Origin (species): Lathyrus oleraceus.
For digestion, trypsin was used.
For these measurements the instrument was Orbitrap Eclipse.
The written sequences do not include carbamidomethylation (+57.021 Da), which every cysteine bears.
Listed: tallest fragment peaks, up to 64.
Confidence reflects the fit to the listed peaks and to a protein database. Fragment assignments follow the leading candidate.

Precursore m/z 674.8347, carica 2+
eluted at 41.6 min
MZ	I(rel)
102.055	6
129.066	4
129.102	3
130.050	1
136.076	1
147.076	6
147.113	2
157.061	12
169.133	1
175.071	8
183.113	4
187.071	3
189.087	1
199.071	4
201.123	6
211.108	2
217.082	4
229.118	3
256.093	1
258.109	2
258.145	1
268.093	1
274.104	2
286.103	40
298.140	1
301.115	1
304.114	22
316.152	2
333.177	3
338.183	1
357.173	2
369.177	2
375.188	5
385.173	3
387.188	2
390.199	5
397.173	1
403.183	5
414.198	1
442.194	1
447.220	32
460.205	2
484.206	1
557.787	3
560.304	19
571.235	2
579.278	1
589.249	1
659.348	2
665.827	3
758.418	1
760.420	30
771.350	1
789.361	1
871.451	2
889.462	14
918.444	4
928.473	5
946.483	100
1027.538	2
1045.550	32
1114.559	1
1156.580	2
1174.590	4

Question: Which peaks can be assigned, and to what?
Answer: 147.113 -> y1, 333.177 -> y3, 390.199 -> y4, 447.220 -> y5, 560.304 -> y6, 760.420 -> y8, 889.462 -> y9, 946.483 -> y10, 1045.550 -> y11, 1174.590 -> y12, 175.071 -> b2, 304.114 -> b3, 403.183 -> b4, 460.205 -> b5, 589.249 -> b6, 789.361 -> b8, 129.102 -> y1-H2O, 258.145 -> y2-H2O, 316.152 -> y3-NH3, 871.451 -> y9-H2O, 928.473 -> y10-H2O, 1027.538 -> y11-H2O, 1156.580 -> y12-H2O, 157.061 -> b2-H2O, 286.103 -> b3-H2O, 385.173 -> b4-H2O, 442.194 -> b5-H2O, 571.235 -> b6-H2O, 771.350 -> b8-H2O, 147.076 -> a2, 375.188 -> a4, 665.827 -> parent-H2O(2+), 183.113 -> internal SL-H2O, 187.071 -> internal GE, 189.087 -> internal SE-CO, 199.071 -> internal SE-H2O, 201.123 -> internal SL, 211.108 -> internal EV-H2O, 217.082 -> internal SE, 229.118 -> internal EV, 256.093 -> internal GES-H2O, 274.104 -> internal GES, 301.115 -> internal GGGE, 387.188 -> internal GESL, 102.055 -> immonium E

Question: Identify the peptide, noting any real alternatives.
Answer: SSEVGESLIGGGEK, 0.99